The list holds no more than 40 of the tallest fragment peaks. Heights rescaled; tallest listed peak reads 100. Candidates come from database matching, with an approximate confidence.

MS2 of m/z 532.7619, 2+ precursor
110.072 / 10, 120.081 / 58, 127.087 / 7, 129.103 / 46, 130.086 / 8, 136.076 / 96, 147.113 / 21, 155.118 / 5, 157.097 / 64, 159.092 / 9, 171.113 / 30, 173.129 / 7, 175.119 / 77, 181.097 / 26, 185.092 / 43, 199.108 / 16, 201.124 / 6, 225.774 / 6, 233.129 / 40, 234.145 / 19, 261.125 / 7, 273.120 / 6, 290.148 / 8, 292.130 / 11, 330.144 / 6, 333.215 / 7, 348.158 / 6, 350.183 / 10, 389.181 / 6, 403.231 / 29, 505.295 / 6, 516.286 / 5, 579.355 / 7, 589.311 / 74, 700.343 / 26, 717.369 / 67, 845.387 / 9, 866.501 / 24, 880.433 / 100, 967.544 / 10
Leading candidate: SPYQWIDR
Estimated confidence: 0.99
Mods: none; Monoisotopic mass: 1063.5087 Da; Bond coverage: 6 of 7; Precursor neutral mass: 1063.509 Da
What each peak is: 175.119 = y1 +R | 290.148 = y2 +D | 403.231 = y3 +I | 589.311 = y4 +W | 717.369 = y5 +Q | 880.433 = y6 +Y | 185.092 = b2 +SP | 348.158 = b3 +Y | 273.120 = y2-NH3 | 700.343 = y5-NH3 | 350.183 = y5-H2O 2+ | 330.144 = b3-H2O | 157.097 = a2 | 233.129 = int PY-CO | 261.125 = int PY | 292.130 = int YQ | 389.181 = int PYQ | 136.076 = immonium Y | 159.092 = immonium W

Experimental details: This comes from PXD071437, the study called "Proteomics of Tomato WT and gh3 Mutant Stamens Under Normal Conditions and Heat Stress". The sample comes from Solanum lycopersicum. Recorded for this sample: strain: Micro-Tom; material: stamens from 10 mm floral buds. The sample was digested using trypsin. MS/MS acquired on Q Exactive.